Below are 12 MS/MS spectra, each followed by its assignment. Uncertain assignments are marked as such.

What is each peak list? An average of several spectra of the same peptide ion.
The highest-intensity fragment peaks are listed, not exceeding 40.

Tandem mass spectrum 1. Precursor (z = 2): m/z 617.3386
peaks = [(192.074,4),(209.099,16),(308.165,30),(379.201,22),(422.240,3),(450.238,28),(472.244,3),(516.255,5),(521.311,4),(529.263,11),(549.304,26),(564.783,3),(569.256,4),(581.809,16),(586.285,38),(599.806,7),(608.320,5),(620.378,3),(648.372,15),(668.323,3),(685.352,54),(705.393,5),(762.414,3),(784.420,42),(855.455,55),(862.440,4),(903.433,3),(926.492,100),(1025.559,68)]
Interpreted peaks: 472.244 (y4); 529.263 (y5); 586.285 (y6); 685.352 (y7); 784.420 (y8); 855.455 (y9); 926.492 (y10); 1025.559 (y11); 581.809 (y12²⁺); 209.099 (b2); 308.165 (b3); 379.201 (b4); 450.238 (b5); 549.304 (b6); 648.372 (b7); 705.393 (b8); 762.414 (b9); 569.256 (y6-NH3); 668.323 (y7-NH3); 422.240 (a5); 521.311 (a6); 620.378 (a7); 608.320 (p-H2O²⁺)
Sequence: AHVAAVVGGPAER
How sure: 99%
Elemental formula: C53H88N18O16; Calculated monoisotopic mass: 1232.6626 Da; Intensity explained: 96%

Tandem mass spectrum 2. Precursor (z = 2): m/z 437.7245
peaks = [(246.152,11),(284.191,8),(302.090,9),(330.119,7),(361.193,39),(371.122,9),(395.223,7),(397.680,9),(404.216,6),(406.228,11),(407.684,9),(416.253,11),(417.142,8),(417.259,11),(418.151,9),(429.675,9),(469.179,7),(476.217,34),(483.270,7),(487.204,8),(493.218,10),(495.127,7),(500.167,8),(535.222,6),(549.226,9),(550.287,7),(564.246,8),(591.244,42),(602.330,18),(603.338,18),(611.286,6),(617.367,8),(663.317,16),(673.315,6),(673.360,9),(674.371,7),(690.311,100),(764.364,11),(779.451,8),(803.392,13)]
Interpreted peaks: 361.193 (y2); 476.217 (y3); 591.244 (y4); 690.311 (y5); 803.392 (y6); 284.191 (b3); 330.119 (int VDD)
Sequence: AIVDDWR
How sure: 99%
Elemental formula: C39H59N11O12; Calculated monoisotopic mass: 873.4345 Da; Intensity explained: 45%

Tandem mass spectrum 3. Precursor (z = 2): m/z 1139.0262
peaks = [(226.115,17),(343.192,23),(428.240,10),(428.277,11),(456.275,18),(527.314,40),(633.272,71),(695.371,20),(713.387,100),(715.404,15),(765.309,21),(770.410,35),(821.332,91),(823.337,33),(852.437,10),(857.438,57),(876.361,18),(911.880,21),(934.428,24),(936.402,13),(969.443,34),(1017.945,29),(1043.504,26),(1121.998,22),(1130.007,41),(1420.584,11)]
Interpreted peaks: 633.272 (y6); 821.332 (y8); 934.428 (y9); 1420.584 (y14); 343.192 (b4); 456.275 (b5); 527.314 (b6); 713.387 (b7); 770.410 (b8); 857.438 (b9); 1043.504 (b11); 226.115 (b3-H2O); 695.371 (b7-H2O); 428.277 (a5); 1130.007 (p-H2O²⁺)
Sequence: ATAVLAWGSGEDGQLGMGGNEEK
How sure: 90%
Elemental formula: C95H149N27O36S; Calculated monoisotopic mass: 2276.0379 Da; Intensity explained: 72%

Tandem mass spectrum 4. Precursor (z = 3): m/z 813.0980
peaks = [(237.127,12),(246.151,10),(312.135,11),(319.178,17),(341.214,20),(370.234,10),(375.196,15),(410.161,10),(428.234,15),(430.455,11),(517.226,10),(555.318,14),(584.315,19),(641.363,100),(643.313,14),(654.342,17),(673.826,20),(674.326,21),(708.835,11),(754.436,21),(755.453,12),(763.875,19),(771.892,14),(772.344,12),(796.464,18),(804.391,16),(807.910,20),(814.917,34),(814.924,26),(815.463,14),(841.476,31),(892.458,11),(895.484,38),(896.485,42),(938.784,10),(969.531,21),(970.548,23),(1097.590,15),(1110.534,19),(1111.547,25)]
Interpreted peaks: 246.151 (y2); 641.363 (y6); 754.436 (y7); 841.476 (y8); 969.531 (y9); 1097.590 (y10); 771.892 (y15²⁺); 892.458 (y18²⁺); 654.342 (b9); 895.484 (b12); 341.214 (int VAGL); 896.485 (b12 M+1); 970.548 (y9 M+1)
Sequence: AGAGAVGVAGLAPSSSSQQSLPAQVAR
How sure: 90%
Elemental formula: C102H173N33O36; Calculated monoisotopic mass: 2436.2721 Da; Intensity explained: 46%

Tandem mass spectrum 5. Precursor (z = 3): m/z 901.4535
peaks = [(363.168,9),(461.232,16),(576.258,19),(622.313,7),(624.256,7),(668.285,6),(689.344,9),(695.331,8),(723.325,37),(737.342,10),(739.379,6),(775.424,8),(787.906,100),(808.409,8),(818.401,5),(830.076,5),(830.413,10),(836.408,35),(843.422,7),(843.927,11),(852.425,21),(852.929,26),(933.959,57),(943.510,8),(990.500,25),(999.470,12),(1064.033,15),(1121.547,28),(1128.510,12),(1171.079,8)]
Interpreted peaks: 739.379 (y13²⁺); 787.906 (y14²⁺); 852.425 (y15²⁺); 933.959 (y16²⁺); 990.500 (y17²⁺); 1064.033 (y18²⁺); 1121.547 (y19²⁺); 1171.079 (y20²⁺); 830.076 (y21³⁺); 461.232 (b4); 576.258 (b5); 723.325 (b6); 836.408 (b7); 999.470 (b8); 1128.510 (b9); 843.422 (y15-H2O²⁺); 818.401 (b7-H2O); 695.331 (a6); 808.409 (a7); 830.413 (y21³⁺ M+1); 843.927 (y15-H2O²⁺ M+1); 852.929 (y15²⁺ M+1)
Sequence: DVFVDFIYEPPQQGSEDVVHLLR
How sure: 90%
Elemental formula: C124H184N30O38; Calculated monoisotopic mass: 2701.3388 Da; Intensity explained: 88%

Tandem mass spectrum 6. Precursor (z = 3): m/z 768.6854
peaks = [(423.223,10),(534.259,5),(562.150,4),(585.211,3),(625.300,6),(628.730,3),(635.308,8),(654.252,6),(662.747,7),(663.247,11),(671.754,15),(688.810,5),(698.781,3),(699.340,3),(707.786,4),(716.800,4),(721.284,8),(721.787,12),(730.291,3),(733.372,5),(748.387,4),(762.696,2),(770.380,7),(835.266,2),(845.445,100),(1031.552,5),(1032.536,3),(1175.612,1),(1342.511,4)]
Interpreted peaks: 534.259 (y4); 635.308 (y5); 748.387 (y6); 845.445 (y7); 423.223 (y7²⁺); 1031.552 (y9); 1175.612 (y11); 625.300 (b5); 730.291 (b13²⁺); 585.211 (b10-NH3²⁺); 628.730 (b11-NH3²⁺); 1342.511 (b12-H2O); 671.754 (b12-H2O²⁺); 721.284 (b13-H2O²⁺); 721.787 (b13-NH3²⁺)
Sequence: C[Carbamidomethyl]THILC[Carbamidomethyl]NDDGSSVPLTMDIR
How sure: 90%
Elemental formula: C93H154N28O34S3; Calculated monoisotopic mass: 2303.0344 Da; Intensity explained: 74%

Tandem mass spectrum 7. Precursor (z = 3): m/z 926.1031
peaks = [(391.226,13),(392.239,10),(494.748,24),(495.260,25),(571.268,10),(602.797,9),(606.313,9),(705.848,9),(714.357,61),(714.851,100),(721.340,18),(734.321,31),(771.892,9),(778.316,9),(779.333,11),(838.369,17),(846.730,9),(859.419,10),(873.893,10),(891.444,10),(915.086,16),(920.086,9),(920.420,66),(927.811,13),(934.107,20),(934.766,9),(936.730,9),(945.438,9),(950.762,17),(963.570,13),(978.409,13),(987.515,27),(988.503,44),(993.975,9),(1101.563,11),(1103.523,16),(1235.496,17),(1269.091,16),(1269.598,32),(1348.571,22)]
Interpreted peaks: 391.226 (y3); 606.313 (y5); 721.340 (y6); 891.444 (y8); 988.503 (y9); 494.748 (y9²⁺); 714.851 (y13²⁺); 1103.523 (y20²⁺); 571.268 (b5); 734.321 (b6); 1235.496 (b11); 1348.571 (b12); 705.848 (y13-H2O²⁺); 920.086 (p-H2O³⁺); 920.420 (p-NH3³⁺)
Sequence: ALEEQYGGEEELPQTNPGLN[Deamidated]NTPFK
How sure: 80%
Competing matches: ALEEQYGGEEELPQTNPGLNN[Deamidated]TPFK 5%

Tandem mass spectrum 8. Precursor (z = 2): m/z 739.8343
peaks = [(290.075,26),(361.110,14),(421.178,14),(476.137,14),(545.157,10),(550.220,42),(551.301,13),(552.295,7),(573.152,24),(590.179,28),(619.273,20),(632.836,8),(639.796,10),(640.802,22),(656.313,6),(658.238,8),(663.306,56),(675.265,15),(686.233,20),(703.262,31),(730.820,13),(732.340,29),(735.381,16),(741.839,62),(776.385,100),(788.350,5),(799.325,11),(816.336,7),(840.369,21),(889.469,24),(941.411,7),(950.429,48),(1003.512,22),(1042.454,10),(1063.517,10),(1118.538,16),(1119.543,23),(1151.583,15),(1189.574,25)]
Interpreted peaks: 421.178 (y3); 550.220 (y4); 663.306 (y5); 776.385 (y6); 889.469 (y7); 1003.512 (y8); 1118.538 (y9); 1189.574 (y10); 290.075 (b2); 361.110 (b3); 476.137 (b4); 590.179 (b5); 703.262 (b6); 816.336 (b7); 573.152 (b5-NH3); 686.233 (b6-NH3); 799.325 (b7-NH3); 675.265 (a6); 788.350 (a7); 730.820 (p-H2O²⁺)
Sequence: C[Carbamidomethyl]EADNILLEMDR
How sure: 99%
Elemental formula: C59H99N17O23S2; Calculated monoisotopic mass: 1477.6541 Da; Intensity explained: 59%

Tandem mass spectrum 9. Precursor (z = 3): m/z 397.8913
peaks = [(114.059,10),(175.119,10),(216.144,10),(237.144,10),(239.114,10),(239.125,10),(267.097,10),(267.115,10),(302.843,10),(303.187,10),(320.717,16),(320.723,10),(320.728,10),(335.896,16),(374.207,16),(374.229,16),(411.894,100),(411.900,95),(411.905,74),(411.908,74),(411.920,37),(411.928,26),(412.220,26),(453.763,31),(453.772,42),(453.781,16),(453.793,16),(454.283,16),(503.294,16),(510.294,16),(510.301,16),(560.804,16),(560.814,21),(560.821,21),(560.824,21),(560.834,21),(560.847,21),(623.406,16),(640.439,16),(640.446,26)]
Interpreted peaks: 175.119 (y1); 640.439 (y5); 320.717 (y5²⁺); 453.763 (y7²⁺); 302.843 (y7³⁺); 503.294 (y8²⁺); 560.814 (y9²⁺); 374.207 (y9³⁺); 623.406 (y5-NH3)
Sequence: ADVHEPLVRR
How sure: 90%
Elemental formula: C51H86N18O15; Calculated monoisotopic mass: 1190.6520 Da; Intensity explained: 16%

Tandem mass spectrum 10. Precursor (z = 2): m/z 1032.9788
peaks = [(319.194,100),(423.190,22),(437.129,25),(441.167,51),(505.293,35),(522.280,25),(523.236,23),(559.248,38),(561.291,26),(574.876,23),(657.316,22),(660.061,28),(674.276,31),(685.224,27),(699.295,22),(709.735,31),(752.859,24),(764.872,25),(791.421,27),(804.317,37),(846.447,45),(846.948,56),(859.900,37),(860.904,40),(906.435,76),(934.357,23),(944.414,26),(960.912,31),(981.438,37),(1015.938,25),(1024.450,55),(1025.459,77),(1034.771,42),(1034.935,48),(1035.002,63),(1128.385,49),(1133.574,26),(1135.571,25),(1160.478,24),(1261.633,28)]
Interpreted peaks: 319.194 (y3); 505.293 (y5); 791.421 (y8); 906.435 (y9); 1133.574 (y11); 1261.633 (y12); 860.904 (y16²⁺); 804.317 (b7); 441.167 (b4-H2O); 1024.450 (p-NH3²⁺)
Sequence: DQTNVDMQQVDNTASVATK
How sure: 90%
Elemental formula: C82H137N25O35S; Calculated monoisotopic mass: 2063.9430 Da; Intensity explained: 32%

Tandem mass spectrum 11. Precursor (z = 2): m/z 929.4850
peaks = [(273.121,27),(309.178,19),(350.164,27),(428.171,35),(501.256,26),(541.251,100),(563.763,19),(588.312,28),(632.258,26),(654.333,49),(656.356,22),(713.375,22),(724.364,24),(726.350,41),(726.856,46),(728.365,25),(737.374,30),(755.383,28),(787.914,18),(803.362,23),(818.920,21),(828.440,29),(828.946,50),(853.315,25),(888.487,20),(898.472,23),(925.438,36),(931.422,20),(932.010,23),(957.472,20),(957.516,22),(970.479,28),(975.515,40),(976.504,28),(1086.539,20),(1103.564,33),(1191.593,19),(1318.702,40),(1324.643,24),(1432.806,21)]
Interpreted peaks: 888.487 (y8); 975.515 (y9); 1103.564 (y10); 828.440 (y16²⁺); 428.171 (b5); 541.251 (b6); 654.333 (b7); 755.383 (b8); 970.479 (b10); 588.312 (y5-NH3); 957.516 (y9-H2O); 1086.539 (y10-NH3); 737.374 (b8-H2O); 828.946 (y16²⁺ M+1); 976.504 (y9 M+1)
Sequence: DSPAGIITQSPSVMDLVK
How sure: 90%
Elemental formula: C80H136N20O28S; Calculated monoisotopic mass: 1856.9554 Da; Intensity explained: 46%

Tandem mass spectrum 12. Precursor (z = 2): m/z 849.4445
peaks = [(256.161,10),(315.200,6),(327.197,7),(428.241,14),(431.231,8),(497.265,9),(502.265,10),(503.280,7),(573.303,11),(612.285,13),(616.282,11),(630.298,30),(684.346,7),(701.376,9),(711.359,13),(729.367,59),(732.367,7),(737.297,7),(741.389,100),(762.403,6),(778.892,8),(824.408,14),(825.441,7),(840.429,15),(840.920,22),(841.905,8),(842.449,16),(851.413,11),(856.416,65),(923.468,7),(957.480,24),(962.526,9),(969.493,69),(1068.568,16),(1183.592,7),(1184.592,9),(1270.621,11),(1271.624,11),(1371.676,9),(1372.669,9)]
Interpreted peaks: 431.231 (y4); 502.265 (y5); 573.303 (y6); 741.389 (y8); 856.416 (y9); 969.493 (y10); 1068.568 (y11); 1183.592 (y12); 1270.621 (y13); 1371.676 (y14); 256.161 (b3); 327.197 (b4); 428.241 (b5); 630.298 (b7); 729.367 (b8); 842.449 (b9); 957.480 (b10); 497.265 (b6-H2O); 612.285 (b7-H2O); 711.359 (b8-H2O); 701.376 (a8); 840.429 (p-H2O²⁺); 840.920 (p-NH3²⁺); 1184.592 (y12 M+1); 1271.624 (y13 M+1); 1372.669 (y14 M+1)
Sequence: AALATSDVLDPAAAANAR
How sure: 99%
Elemental formula: C71H120N22O26; Calculated monoisotopic mass: 1696.8744 Da; Intensity explained: 83%

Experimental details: The analysed material came from Zea mays. Which fragmentation method? CID.